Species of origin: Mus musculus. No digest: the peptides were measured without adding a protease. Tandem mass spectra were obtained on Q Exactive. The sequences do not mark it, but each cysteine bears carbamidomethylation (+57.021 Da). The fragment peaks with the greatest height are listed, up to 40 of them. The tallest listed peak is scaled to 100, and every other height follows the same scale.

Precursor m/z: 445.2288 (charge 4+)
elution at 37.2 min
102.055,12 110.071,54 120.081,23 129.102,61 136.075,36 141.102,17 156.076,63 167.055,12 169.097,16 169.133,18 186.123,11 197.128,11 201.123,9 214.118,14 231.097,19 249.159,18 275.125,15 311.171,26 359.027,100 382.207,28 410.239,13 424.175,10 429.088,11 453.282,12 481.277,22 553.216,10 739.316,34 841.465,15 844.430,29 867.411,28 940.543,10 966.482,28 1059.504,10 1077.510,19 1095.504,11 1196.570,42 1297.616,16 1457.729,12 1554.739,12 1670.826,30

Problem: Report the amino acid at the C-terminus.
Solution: Histidine, symbol H.

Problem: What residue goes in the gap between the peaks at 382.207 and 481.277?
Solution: The gap is 99.070, which matches valine (V), residue mass 99.068.

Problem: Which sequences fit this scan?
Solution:
- APVNVTTEVKSVEMHH [99%]

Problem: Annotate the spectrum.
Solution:
156.076: y1
424.175: y3
553.216: y4
739.316: y6
867.411: y7
966.482: y8
1196.570: y10
1297.616: y11
169.097: b2
382.207: b4
481.277: b5
275.125: y2-H2O
1077.510: y9-H2O
141.102: a2
453.282: a5
169.133: internal PV-CO
186.123: internal VN-CO
197.128: internal PV
201.123: internal VT
214.118: internal VN
231.097: internal TE
311.171: internal PVN
410.239: internal PVNV
102.055: immonium E
110.071: immonium H

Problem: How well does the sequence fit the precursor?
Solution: Using the theoretical m/z of 445.2280, one obtains an error of +1.8 ppm.